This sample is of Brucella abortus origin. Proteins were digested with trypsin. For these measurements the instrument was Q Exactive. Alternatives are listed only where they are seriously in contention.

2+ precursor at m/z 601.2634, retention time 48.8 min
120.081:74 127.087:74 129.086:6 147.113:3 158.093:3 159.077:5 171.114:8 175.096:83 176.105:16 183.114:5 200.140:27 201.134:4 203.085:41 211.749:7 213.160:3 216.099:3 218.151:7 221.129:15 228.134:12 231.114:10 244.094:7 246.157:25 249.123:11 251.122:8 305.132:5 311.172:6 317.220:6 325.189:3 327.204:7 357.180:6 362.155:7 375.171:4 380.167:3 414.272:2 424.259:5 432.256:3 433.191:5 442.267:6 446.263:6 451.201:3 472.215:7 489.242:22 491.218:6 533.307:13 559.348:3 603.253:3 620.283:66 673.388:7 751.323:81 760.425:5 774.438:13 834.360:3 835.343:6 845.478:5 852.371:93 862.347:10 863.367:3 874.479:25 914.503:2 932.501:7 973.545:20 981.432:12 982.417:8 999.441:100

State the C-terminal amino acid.
Arginine, i.e. R.

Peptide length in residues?
The peptide has 10 residues.

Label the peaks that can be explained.
120.08 (imm F), 158.09 (y1-17), 203.09 (b2), 216.10 (NE-28 internal), 221.13 (FT-28 internal), 231.11 (FT-18 internal), 244.09 (NE internal), 246.16 (y2), 249.12 (FT internal), 362.16 (MFT-18 internal), 380.17 (MFT internal), 433.19 (b4-18), 451.20 (b4), 472.22 (y4-17), 489.24 (y4), 491.22 (y8-18^2), 603.25 (y5-17), 620.28 (y5), 751.32 (y6), 834.36 (y7-18), 835.34 (y7-17), 852.37 (y7), 981.43 (y8-18), 982.42 (y8-17), 999.44 (y8)

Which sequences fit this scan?
- AMFTMMNEAR	very high
Looks chimeric with: NLVNNITGISR (2+, m/z 600.84): 228.13 (b2), 327.20 (b3), 432.26 (y4), 533.31 (y5), 874.48 (y8), 973.55 (y9)